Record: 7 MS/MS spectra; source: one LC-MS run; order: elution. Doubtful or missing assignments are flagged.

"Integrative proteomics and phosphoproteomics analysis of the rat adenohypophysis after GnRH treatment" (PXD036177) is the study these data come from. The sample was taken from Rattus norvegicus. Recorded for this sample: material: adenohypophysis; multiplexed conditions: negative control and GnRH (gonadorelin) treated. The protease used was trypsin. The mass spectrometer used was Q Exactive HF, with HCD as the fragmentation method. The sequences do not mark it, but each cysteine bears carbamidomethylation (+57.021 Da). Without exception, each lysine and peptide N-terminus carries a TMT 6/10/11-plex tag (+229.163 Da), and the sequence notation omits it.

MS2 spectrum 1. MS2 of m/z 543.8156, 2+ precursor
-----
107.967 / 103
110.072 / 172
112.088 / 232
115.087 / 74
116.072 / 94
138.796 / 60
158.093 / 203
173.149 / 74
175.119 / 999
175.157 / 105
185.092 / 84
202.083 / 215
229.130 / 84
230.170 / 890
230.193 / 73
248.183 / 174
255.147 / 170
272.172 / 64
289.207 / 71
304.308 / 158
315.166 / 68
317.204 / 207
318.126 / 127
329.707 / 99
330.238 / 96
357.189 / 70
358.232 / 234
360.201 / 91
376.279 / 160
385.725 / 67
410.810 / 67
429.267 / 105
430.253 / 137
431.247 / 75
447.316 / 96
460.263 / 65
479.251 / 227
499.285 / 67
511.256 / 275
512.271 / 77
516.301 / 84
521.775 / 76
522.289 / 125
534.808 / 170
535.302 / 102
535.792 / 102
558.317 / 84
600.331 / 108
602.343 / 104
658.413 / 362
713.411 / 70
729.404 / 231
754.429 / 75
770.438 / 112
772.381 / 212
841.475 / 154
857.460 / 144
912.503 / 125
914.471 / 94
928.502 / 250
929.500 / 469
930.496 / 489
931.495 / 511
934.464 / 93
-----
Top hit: QAGGGLGAAR (probable, 90%)
Mods: only the fixed ones
Elemental formula: C42[13C]4H80N15[15N]O14
Source protein: DENN domain containing 6B (Dennd6b, D3ZAE3)
Protein's organism: Rattus norvegicus
What each peak is:
112.088	imm R-NH3
158.093	y1-NH3
175.119	y1
229.130	y2-NH3
230.170	tag ion
330.238	a1
357.189	y4-NH3
358.232	b1
429.267	b2
534.808	p-H2O 2+
535.302	p-NH3 2+
600.331	b5
713.411	b6
729.404	y9
770.438	b7
841.475	b8

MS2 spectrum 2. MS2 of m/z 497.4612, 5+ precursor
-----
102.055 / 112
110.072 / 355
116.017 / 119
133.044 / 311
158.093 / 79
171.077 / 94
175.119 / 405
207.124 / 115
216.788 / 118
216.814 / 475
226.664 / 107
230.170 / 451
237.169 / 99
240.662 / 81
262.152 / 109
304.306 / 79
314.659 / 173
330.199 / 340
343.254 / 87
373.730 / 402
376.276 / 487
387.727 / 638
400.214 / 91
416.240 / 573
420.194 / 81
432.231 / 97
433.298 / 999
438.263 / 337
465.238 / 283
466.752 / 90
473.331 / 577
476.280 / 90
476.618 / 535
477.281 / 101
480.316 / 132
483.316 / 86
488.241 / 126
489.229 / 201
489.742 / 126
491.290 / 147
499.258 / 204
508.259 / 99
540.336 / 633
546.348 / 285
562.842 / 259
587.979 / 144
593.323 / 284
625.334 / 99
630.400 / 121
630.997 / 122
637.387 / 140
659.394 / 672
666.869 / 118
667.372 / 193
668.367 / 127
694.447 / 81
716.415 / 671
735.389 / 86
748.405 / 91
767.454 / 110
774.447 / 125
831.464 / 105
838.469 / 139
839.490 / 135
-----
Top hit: IHTGEKPHECNECGK (favoured, 65%); else something else (outside chance, 35%)
What each peak is:
102.055	imm E
110.072	imm H
133.044	imm C(cam)
230.170	tag ion
240.662	b2 2+
343.254	b1
376.276	y1
433.298	y2
480.316	b2
562.842	b6 2+
587.979	b11 3+
593.323	y3
630.997	b12 3+

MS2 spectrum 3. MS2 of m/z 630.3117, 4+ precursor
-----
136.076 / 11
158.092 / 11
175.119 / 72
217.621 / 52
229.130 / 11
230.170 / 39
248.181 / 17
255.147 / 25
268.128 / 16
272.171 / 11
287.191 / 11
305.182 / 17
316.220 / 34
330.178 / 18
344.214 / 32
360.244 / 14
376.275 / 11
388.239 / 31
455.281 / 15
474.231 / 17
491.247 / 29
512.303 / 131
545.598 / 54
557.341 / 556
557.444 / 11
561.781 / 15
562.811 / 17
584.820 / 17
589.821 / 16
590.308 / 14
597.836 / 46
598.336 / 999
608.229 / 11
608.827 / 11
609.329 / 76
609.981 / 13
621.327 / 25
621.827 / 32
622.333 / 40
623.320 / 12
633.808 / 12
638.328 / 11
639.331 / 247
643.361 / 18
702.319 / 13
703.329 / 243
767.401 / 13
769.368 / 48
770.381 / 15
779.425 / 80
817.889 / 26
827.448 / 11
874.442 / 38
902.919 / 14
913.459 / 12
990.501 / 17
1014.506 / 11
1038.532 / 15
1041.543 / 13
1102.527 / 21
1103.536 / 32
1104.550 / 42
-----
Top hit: unassigned

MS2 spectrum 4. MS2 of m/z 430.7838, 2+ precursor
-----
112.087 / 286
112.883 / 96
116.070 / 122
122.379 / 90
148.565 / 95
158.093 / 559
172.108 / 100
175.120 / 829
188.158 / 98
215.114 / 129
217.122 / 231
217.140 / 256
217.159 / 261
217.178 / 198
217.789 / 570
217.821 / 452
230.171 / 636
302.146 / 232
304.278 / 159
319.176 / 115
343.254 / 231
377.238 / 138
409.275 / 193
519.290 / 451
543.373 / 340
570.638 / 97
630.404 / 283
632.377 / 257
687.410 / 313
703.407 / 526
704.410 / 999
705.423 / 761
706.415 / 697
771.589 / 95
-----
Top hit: no peptide assigned

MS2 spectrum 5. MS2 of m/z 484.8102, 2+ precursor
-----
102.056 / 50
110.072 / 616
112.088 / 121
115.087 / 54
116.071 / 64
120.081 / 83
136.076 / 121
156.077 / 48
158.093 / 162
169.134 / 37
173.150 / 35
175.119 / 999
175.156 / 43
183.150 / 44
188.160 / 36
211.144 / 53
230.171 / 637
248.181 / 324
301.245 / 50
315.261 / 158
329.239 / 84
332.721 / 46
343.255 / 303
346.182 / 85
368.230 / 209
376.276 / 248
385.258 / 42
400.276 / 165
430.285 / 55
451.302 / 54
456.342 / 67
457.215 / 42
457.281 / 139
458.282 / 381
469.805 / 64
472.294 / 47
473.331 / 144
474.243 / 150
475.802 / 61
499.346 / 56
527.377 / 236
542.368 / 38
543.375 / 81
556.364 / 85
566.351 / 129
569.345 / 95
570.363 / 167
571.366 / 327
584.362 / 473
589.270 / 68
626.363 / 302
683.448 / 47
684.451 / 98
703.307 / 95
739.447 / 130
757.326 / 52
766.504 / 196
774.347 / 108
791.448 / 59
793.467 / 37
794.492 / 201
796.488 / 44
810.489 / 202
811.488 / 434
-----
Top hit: LGPSPLR (favoured, 75%); else something else (outside chance, 25%)
What each peak is:
112.088	imm R-NH3
158.093	y1-NH3
175.119	y1
230.171	tag ion
315.261	a1
343.255	b1
368.230	y3-NH3
385.258	y3
400.276	b2
472.294	y4
475.802	p-H2O 2+
556.364	a4
566.351	b4-H2O
569.345	y5
584.362	b4
626.363	y6
766.504	a6
794.492	b6

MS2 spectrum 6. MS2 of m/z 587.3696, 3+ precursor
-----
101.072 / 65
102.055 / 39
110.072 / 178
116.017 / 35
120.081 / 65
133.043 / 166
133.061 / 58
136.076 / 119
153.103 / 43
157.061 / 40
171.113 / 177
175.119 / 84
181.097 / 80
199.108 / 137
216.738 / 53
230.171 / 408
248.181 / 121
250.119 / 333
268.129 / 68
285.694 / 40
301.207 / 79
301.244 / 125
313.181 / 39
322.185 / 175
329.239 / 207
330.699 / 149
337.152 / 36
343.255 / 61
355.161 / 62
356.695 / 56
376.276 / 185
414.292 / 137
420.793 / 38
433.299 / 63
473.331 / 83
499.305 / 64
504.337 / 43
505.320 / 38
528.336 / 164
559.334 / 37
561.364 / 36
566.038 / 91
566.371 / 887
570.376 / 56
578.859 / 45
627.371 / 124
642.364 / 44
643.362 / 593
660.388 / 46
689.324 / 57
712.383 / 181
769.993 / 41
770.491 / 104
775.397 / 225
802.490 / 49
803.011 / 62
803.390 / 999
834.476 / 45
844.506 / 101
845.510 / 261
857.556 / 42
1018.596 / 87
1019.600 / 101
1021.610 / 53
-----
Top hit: unidentified

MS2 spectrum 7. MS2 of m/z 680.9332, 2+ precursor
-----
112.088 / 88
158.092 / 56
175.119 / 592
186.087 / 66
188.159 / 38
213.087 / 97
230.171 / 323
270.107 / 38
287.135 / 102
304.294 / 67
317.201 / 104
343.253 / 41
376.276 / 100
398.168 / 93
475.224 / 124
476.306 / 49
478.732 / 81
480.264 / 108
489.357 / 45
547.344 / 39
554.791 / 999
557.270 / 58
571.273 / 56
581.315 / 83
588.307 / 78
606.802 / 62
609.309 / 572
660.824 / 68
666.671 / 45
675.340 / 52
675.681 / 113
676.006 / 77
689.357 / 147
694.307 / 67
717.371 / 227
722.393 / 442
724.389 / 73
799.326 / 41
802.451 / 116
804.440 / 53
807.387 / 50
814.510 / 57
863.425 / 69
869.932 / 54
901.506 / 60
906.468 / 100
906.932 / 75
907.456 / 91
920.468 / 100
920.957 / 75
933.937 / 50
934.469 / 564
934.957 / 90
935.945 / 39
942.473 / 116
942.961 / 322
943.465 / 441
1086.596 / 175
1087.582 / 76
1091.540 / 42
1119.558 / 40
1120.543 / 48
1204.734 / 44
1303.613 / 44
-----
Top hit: no peptide assigned